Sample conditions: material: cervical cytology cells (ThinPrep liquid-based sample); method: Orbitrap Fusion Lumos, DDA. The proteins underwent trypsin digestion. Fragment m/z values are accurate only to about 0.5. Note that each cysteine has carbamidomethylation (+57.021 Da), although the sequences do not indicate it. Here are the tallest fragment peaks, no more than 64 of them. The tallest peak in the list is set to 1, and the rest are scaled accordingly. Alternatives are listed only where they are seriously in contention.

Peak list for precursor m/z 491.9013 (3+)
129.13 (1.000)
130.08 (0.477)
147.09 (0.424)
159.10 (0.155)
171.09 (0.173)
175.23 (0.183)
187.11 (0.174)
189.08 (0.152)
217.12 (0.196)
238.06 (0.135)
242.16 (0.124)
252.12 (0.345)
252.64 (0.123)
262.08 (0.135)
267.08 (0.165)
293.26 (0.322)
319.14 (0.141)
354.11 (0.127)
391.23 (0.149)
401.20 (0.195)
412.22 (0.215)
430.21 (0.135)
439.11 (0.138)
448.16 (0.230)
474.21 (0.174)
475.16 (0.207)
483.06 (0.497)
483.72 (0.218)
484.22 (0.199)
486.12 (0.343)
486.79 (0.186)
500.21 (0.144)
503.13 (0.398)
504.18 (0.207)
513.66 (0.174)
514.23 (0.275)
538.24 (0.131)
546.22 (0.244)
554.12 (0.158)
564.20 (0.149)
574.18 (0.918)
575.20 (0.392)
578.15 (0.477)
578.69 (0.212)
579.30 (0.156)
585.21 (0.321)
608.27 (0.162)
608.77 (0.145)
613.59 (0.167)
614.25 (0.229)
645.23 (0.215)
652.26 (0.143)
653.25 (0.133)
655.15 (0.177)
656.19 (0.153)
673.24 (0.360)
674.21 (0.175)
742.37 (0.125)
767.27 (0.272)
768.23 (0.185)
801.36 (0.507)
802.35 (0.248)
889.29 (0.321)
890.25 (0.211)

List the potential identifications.
RWCAVSEHEATK
Reliability: almost certain, 99%

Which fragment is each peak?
{"129.13": "a1", "147.09": "y1", "159.10": "imm(W)", "252.12": "b3++", "293.26": "y5++", "319.14": "y3", "401.20": "y7++", "448.16": "y4", "475.16": "a3", "503.13": "b3", "513.66": "b8++", "546.22": "a4", "574.18": "b4", "575.20": "b4 isotope", "578.15": "b9++", "585.21": "y5", "645.23": "a5", "673.24": "b5", "674.21": "b5 isotope", "801.36": "y7", "802.35": "y7 isotope", "889.29": "b7", "890.25": "b7 isotope"}

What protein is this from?
Serotransferrin (TF, P02787), residues 26 to 37.

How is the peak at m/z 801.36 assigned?
m/z 801.36 is assigned as y7, that is, the last 7 residues (SEHEATK), charge 1+.

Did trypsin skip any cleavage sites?
1, namely after R1.